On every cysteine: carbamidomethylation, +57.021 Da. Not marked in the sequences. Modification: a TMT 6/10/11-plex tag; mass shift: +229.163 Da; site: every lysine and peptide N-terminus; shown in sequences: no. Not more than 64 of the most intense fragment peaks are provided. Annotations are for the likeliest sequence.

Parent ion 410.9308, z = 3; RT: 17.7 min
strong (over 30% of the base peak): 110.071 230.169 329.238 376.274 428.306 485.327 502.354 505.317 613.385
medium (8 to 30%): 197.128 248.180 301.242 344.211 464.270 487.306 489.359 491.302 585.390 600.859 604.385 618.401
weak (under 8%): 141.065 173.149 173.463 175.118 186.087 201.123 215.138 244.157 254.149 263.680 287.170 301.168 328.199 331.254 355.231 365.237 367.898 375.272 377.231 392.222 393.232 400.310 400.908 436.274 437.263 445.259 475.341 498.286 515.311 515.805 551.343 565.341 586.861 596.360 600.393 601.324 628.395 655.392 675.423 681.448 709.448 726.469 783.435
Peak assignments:
mz,ion
186.087,int(GQ)
230.169,tag ion
244.157,y2-H2O++
301.242,a1
329.238,b1
376.274,y1
400.310,a2
428.306,b2
485.327,b3
487.306,y2-H2O
505.317,y2
585.390,a4
596.360,b4-NH3
600.393,y3-H2O
613.385,b4
618.401,y3
709.448,b5-NH3
726.469,b5
Proposed peptides:
* VVGQLEK [0.98]
Mods: only the fixed ones
Monoisotopic mass: 1229.7749 Da
Error: -3.5 ppm
Backbone bonds with an ion: 6 of 6
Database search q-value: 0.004
Neutral mass: 1229.771 Da

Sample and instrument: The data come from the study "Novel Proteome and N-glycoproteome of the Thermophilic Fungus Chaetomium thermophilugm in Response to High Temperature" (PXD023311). The sample derives from Thermochaetoides thermophila. Sample conditions: strain: CGMCC 3.17990; material: mycelium; medium: CCM medium; time: 3 days growth; temperature: 30, 50 and 55 °C mixed in one TMT set; fraction: 7. Proteins were subjected to digestion with trypsin. Spectra were recorded on Q Exactive Plus using HCD fragmentation.